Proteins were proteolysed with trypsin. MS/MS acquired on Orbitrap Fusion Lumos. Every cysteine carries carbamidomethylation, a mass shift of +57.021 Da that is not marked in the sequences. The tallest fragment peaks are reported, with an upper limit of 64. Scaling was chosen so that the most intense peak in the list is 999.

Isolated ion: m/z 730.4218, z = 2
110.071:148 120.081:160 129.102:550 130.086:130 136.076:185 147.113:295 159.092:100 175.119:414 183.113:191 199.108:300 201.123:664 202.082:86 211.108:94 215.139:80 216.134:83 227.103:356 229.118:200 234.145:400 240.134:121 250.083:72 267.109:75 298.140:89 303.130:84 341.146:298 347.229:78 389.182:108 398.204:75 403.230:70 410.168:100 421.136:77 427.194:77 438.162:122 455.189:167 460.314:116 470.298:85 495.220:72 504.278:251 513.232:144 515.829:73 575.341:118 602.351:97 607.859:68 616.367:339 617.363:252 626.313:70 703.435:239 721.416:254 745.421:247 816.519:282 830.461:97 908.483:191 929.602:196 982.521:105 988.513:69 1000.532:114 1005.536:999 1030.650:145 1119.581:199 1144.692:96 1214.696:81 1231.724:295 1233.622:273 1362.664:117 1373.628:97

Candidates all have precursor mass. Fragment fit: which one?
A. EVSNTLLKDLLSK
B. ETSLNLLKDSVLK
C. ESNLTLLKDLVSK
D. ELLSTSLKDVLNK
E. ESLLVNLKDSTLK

Best fit: A

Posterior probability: 99%
Marked peaks: 147.11: y(1)+, 234.15: y(2)+, 347.23: y(3)+, 460.31: y(4)+, 575.34: y(5)+, 703.44: y(6)+, 816.52: y(7)+, 929.60: y(8)+, 1030.65: y(9)+, 515.83: y(9)++, 1144.69: y(10)+, 1231.72: y(11)+, 616.37: y(11)++, 229.12: b(2)+, 1000.53: b(9)+, 129.10: y(1)-H2O+, 130.09: y(1)-NH3+, 216.13: y(2)-H2O+, 1214.70: y(11)-NH3+, 607.86: y(11)-NH3++, 211.11: b(2)-H2O+, 298.14: b(3)-H2O+, 513.23: b(5)-H2O+, 626.31: b(6)-H2O+, 982.52: b(9)-H2O+, 201.12: a(2)+, 721.42: p-H2O++, 202.08: internal-SN, 215.14: internal-TL, 303.13: internal-SNT, 470.30: internal-LLKD